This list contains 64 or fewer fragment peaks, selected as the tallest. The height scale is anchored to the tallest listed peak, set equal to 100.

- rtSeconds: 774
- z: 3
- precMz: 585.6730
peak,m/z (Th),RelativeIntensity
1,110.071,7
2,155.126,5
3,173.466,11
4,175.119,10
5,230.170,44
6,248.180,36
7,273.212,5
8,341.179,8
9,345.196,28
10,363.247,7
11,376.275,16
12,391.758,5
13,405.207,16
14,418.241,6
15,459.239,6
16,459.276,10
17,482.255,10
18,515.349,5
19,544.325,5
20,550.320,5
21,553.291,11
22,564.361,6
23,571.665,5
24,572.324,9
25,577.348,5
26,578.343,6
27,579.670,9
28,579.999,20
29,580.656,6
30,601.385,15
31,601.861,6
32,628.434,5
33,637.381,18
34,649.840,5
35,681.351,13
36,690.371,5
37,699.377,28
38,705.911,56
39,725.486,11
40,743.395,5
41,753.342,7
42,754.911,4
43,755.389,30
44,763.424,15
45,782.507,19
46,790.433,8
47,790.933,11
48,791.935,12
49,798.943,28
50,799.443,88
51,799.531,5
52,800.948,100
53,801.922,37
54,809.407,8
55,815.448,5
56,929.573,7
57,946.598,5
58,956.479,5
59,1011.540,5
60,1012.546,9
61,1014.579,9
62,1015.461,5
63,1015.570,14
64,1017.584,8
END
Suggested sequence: (+229.16)-DHAQQFGPLRK(+229.16) (firm)
PTMs: a TMT 6/10/11-plex tag on the N-terminus and a TMT 6/10/11-plex tag on K11
Calculated monoisotopic mass: 1753.9993 Da
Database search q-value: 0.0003
From protein: Alpha-ketoglutarate dehydrogenase subunit 4, mitochondrial (KGD4, P9WES8)
Residues whose order the peaks leave open: G7-R10
Matched peaks: 110.071 Imm-H | 230.170 whole tag | 341.179 b4 2+ | 345.196 b1 | 363.247 y4-NH3 2+ | 376.275 y1 | 391.758 y5-NH3 2+ | 405.207 b5 2+ | 482.255 b2 | 515.349 y2-NH3 | 553.291 b3 | 579.670 p-H2O 3+ | 579.999 p-NH3 3+ | 601.861 y8 2+ | 628.434 y3-NH3 | 637.381 y9 2+ | 681.351 b4 | 690.371 b10 2+ | 705.911 y10 2+ | 725.486 y4-NH3 | 782.507 y5-NH3 | 799.531 y5 | 809.407 b5 | 929.573 y6-NH3 | 946.598 y6 | 956.479 b6

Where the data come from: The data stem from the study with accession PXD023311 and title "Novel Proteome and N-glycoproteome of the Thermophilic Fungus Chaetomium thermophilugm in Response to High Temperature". The sample was prepared from Thermochaetoides thermophila. Sample conditions: strain: CGMCC 3.17990; material: mycelium; medium: CCM medium; time: 3 days growth; temperature: 30, 50 and 55 °C mixed in one TMT set; fraction: 17. Proteins were cut into peptides with trypsin. The measurements used Q Exactive Plus as the mass spectrometer and HCD for fragmentation.